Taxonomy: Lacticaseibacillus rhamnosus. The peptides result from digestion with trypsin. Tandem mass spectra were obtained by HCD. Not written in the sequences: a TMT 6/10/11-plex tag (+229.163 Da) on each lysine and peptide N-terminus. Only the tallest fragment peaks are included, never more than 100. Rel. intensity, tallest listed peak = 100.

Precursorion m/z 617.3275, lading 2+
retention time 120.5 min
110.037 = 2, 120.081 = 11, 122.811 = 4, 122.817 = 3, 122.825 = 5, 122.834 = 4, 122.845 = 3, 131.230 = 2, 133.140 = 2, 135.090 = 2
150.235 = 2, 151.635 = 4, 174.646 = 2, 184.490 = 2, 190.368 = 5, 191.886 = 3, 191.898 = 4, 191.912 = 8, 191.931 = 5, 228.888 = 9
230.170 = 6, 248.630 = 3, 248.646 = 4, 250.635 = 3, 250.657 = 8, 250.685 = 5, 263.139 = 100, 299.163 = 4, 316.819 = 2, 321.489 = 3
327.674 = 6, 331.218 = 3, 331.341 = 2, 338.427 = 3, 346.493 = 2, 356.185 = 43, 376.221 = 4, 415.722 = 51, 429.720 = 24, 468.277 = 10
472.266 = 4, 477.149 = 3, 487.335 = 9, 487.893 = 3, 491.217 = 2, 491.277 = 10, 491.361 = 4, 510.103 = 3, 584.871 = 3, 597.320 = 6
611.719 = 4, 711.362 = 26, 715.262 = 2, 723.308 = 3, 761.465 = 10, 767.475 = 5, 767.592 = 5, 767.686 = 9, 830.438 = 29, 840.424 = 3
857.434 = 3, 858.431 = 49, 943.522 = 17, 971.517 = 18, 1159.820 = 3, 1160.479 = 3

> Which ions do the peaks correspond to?
263.139: y2 | 376.221: y3 | 331.218: b1 | 468.277: b2 | 597.320: b3 | 327.674: b4++ | 711.362: b5 | 356.185: b5++ | 858.431: b6 | 429.720: b6++ | 971.517: b7 | 840.424: b6-H2O | 830.438: a6 | 943.522: a7 | 120.081: imm F | 230.170: tag ion

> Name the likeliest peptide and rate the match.
THEGGFLPF
Conf.: 0.99

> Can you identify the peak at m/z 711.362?
The peak at m/z 711.362 comes from b5, that is, the first 5 residues (THEGG), charge 1+.